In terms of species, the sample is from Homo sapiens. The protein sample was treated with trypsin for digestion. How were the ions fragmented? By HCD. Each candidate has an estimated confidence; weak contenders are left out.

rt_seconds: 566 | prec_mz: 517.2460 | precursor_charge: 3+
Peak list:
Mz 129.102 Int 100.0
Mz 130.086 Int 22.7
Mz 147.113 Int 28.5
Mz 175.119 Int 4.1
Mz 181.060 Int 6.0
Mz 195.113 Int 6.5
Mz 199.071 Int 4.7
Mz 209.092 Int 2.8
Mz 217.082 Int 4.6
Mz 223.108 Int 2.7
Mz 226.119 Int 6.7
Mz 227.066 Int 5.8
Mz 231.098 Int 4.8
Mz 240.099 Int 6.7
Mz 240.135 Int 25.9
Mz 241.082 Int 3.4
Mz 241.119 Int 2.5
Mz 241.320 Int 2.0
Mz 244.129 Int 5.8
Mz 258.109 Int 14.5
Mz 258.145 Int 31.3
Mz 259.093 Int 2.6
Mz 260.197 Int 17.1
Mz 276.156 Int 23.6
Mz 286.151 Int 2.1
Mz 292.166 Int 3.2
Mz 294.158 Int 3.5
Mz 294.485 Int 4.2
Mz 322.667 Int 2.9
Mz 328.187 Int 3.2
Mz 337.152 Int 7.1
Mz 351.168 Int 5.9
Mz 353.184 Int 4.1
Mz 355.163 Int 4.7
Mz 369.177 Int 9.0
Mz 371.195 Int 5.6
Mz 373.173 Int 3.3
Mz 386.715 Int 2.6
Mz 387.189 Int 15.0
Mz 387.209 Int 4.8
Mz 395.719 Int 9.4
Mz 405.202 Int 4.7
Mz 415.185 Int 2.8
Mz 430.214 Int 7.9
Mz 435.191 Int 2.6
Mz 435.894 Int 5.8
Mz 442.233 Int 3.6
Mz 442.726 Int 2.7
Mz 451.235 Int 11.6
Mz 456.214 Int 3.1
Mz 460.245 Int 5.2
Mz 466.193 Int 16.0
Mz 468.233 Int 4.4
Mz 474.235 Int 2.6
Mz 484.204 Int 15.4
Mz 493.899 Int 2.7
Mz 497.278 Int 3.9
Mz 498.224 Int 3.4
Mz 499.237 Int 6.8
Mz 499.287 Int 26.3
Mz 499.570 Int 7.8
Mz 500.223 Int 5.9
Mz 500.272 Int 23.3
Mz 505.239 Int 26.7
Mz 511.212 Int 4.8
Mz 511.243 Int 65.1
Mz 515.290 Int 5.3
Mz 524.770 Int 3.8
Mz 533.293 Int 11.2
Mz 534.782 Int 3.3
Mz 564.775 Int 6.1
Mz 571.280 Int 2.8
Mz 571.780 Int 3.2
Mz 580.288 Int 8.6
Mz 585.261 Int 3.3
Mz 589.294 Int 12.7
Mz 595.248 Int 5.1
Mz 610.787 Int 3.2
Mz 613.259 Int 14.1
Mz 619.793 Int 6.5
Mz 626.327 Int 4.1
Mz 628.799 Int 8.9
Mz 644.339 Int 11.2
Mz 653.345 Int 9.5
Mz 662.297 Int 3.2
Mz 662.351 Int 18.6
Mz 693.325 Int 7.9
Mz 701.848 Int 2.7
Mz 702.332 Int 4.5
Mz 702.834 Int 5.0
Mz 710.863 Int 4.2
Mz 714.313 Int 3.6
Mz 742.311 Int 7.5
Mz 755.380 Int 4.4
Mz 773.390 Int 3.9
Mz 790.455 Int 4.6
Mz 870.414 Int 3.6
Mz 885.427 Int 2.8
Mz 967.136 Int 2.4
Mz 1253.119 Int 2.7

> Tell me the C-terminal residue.
K, that is, lysine.

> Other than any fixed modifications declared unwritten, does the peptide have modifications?
No, none.

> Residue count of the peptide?
12 residues long.

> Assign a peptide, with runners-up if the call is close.
EDKEEEKEKEEK (firm)

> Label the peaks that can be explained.
147.113	y1
276.156	y2
405.202	y3
533.293	y4
395.719	y6++
460.245	y7++
474.235	y11+++
373.173	b3
129.102	y1-H2O
130.086	y1-NH3
258.145	y2-H2O
387.189	y3-H2O
322.667	y5-H2O++
386.715	y6-H2O++
387.209	y6-NH3++
451.235	y7-H2O++
701.848	y11-H2O++
702.332	y11-NH3++
227.066	b2-H2O
355.163	b3-H2O
484.204	b4-H2O
500.223	b8-H2O++
217.082	a2
511.243	parent-H2O+++
702.834	y11-NH3++ isotope